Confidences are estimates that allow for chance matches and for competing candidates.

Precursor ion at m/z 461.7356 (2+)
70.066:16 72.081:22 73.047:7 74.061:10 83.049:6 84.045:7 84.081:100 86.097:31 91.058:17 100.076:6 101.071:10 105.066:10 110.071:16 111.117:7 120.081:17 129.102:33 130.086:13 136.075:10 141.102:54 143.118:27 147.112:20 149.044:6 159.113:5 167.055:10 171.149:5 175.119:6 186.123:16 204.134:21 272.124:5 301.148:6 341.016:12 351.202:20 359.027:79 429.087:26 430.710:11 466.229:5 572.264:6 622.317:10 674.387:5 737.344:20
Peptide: [Carbamidomethyl]-KDGVDFGK
Certainty: fairly confident, 85%
Monoisotopic mass: 921.4556 Da | Share of listed intensity explained: 44% | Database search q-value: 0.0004 | Neutral mass: 921.457 Da
Assignments: 72.08 = imm. V, 84.08 = imm. K-NH3, 120.08 = imm. F, 129.10 = y_1-H2O, 130.09 = y_1-NH3, 147.11 = y_1, 186.12 = b_1, 204.13 = y_2, 272.12 = DGV internal, 301.15 = b_2, 351.20 = y_3, 466.23 = y_4, 572.26 = b_5, 622.32 = y_6, 737.34 = y_7

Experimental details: Recorded for this sample: material: liver. For digestion, trypsin was used. The technique used to fragment the peptides was HCD.